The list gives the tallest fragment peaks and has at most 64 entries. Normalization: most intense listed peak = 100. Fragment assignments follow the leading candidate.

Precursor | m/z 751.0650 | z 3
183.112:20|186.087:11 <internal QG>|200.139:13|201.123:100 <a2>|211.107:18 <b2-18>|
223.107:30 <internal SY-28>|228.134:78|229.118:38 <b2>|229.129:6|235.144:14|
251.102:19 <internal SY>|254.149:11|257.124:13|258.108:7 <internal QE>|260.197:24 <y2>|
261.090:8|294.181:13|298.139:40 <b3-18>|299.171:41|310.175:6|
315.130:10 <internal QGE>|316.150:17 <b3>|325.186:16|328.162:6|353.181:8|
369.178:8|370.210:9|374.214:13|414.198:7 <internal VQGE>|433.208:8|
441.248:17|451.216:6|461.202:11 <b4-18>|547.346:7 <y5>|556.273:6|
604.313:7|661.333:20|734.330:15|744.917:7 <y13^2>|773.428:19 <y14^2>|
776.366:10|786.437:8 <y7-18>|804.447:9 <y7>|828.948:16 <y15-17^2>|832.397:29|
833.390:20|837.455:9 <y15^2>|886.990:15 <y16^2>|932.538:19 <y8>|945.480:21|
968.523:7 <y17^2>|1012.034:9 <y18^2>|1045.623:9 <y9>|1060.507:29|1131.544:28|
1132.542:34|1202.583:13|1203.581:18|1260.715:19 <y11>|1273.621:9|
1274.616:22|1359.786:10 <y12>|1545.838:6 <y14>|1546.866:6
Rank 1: DLSYVQGEVSQLKQESTVIK
ID confidence: almost certain
Runners-up: none found
Mods: none
Formula: C98H163N25O35
Calculated monoisotopic mass: 2250.1743 Da
Mass error: -0.5 ppm
Explained intensity: 45%
Cleavages seen: 13 of 19
Protein: Outer membrane lipoprotein BamD-like domain-containing protein (CT0640, Q8KEP6)
Position in protein: 15-34
Protein's organism: Chlorobaculum tepidum
Likely interfering peptide: LNAAADLGNGYFFK/2 at m/z 750.88, with b2 228.134; y2 294.181; b3 299.171; b4 370.210; b5 441.248; b6 556.273; y4 604.313; y5 661.333; y7 832.397; y8 945.480; b11 1060.507; y10 1131.544; y11 1202.583; y12 1273.621

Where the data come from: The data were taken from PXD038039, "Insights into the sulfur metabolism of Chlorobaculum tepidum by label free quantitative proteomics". The origin of the sample is Chlorobaculum tepidum TLS. Sample conditions: material: whole cell lysate; time: 40 hours post incubation. The proteins had been digested by trypsin. Fragmentation = HCD.